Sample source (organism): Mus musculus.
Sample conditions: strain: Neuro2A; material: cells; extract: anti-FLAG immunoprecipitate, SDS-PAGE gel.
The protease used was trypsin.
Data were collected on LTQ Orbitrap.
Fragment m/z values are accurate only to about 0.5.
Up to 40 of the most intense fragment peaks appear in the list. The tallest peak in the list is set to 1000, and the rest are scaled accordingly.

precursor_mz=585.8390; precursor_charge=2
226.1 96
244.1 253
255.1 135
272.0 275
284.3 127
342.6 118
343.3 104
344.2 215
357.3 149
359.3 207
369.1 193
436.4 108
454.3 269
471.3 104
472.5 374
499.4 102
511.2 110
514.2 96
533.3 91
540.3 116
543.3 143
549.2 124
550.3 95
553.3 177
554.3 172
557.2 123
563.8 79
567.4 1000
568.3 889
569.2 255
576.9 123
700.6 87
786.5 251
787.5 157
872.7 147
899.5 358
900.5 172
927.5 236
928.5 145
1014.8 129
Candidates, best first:
1. (cam)-VDISDVKIPK: 80%
2. another sequence or form: 20%
Observed mass: 1169.663 Da
Marked peaks: 786.5 = y7, 899.5 = y8, 1014.8 = y9, 272.0 = b2, 472.5 = b4, 927.5 = b8, 567.4 = y5-NH3, 454.3 = b4-H2O, 244.1 = y2 or a2, 357.3 = y3 or a3, 576.9 = prec-H2O++, 787.5 = y7 iso1, 900.5 = y8 iso1, 928.5 = b8 iso1